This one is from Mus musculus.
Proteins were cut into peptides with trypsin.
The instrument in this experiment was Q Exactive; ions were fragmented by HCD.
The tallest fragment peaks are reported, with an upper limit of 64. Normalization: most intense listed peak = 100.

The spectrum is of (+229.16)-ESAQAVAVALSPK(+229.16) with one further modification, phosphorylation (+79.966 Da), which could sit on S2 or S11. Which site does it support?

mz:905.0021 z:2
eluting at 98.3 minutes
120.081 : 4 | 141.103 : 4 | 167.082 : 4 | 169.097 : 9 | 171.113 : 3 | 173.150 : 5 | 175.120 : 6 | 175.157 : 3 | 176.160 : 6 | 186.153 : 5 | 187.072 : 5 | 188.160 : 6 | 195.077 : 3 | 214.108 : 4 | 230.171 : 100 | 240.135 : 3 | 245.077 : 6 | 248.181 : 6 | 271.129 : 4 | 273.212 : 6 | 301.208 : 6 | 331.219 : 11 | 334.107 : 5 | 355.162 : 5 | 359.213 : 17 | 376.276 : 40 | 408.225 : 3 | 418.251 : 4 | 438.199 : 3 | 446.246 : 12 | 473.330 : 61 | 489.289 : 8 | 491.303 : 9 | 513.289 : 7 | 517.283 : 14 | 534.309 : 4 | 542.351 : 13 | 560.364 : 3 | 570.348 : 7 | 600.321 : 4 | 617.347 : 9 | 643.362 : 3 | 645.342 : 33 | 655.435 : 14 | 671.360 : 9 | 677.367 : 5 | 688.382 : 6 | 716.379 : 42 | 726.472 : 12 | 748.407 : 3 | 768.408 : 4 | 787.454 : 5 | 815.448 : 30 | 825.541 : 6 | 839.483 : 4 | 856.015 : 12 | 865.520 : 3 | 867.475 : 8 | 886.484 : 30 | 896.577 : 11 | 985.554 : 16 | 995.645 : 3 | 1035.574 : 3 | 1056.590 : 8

b4 at 645.342, b5 at 716.379 and b7 at 886.484: consistent with S11, not with S2. Site assignment: S11 ((+229.16)-ESAQAVAVALS(+79.97)PK(+229.16)).

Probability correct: 99%
Peak identities: 171.113: internal AV | 230.171: tag ion | 331.219: a1 | 359.213: b1 | 376.276: y1 | 418.251: a2 | 446.246: b2 | 473.330: y2 | 489.289: a3 | 517.283: b3 | 542.351: y3-H3PO4 | 617.347: a4 | 645.342: b4 | 655.435: y4-H3PO4 | 688.382: a5 | 716.379: b5 | 726.472: y5-H3PO4 | 787.454: a6 | 815.448: b6 | 825.541: y6-H3PO4 | 856.015: precursor-H3PO4++ | 886.484: b7 | 896.577: y7-H3PO4 | 985.554: b8 | 995.645: y8-H3PO4 | 1056.590: b9